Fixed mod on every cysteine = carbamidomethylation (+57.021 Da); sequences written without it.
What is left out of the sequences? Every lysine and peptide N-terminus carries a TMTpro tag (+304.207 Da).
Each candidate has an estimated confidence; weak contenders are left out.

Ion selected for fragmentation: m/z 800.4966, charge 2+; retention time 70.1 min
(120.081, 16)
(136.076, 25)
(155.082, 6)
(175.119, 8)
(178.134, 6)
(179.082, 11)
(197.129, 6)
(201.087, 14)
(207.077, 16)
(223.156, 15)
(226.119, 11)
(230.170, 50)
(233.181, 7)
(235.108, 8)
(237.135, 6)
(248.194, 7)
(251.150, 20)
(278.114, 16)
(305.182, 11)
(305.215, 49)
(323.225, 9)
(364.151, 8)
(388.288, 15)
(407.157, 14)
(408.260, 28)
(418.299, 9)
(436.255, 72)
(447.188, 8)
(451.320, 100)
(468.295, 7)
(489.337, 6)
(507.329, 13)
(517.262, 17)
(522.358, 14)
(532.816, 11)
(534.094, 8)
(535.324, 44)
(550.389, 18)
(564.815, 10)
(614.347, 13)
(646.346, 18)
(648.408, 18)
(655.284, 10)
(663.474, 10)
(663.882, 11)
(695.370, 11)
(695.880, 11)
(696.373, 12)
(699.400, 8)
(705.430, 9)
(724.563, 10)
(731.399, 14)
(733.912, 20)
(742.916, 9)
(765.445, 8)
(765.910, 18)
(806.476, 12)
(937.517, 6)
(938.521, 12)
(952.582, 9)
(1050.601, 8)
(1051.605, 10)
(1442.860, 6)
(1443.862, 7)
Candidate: MVIGTMLVK 0.99
Modifications: only the fixed ones
Molecular formula: C60[13C]14H132N12[15N]4O17S2
Mass error: +2.3 ppm
Matched intensity: 41%
Bond coverage: 8 of 8
Neutral mass: 1598.979 Da
Residues whose order the peaks leave open: none
Interpreted peaks: 451.320: y1, 550.389: y2, 663.474: y3, 952.582: y6, 436.255: b1, 535.324: b2, 648.408: b3, 705.430: b4, 806.476: b5, 937.517: b6, 1050.601: b7, 408.260: a1, 507.329: a2, 305.215: whole tag, 1051.605: b7 isotope

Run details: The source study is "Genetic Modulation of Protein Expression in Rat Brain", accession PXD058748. The analysed material came from Rattus norvegicus. The sample: material: whole brain. Peptides were produced with trypsin as the protease. Mass spectrometer Orbitrap Fusion, fragmentation HCD.